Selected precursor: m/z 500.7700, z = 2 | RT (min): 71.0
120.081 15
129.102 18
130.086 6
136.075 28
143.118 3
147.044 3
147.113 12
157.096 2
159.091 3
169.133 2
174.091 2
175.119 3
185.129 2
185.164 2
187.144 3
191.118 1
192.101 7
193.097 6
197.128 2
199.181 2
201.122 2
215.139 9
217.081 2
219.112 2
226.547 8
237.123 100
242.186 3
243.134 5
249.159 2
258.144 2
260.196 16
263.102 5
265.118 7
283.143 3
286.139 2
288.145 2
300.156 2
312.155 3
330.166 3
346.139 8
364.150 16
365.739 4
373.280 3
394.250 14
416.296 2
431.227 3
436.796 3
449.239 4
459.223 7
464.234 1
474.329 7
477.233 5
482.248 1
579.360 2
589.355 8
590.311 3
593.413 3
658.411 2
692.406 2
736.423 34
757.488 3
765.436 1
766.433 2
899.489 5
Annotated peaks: 120.081: Imm-F | 129.102: y1-H2O | 130.086: y1-NH3 | 136.075: Imm-Y | 147.113: y1 | 187.144: TI-CO internal | 197.128: TI-H2O internal | 215.139: TI internal | 217.081: DT internal | 237.123: a2 | 242.186: y2-H2O | 260.196: y2 | 263.102: FD internal | 265.118: b2 | 312.155: DTI-H2O internal | 330.166: DTI internal | 346.139: FDT-H2O internal | 364.150: FDT internal | 373.280: y3 | 474.329: y4 | 477.233: FDTI internal | 589.355: y5 | 736.423: y6 | 899.489: y7
Top hit: TYFDTILK (confidence 99%)
Backbone bonds with an ion: 7 of 7 | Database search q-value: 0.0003 | Protein: Formate hydrogenlyase subunit 3/multisubunit Na+/H+ antiporter, MnhD subunit (Ferpe_2016, H9UEX0) | Position in protein: 451-458 | Protein's organism: Fervidobacterium pennivorans | Neutral mass: 999.525 Da

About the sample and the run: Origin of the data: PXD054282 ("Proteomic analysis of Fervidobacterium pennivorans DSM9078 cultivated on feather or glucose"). The sample derives from Fervidobacterium pennivorans DSM 9078. Digestion of the proteins employed trypsin. Run on Orbitrap Exploris 480.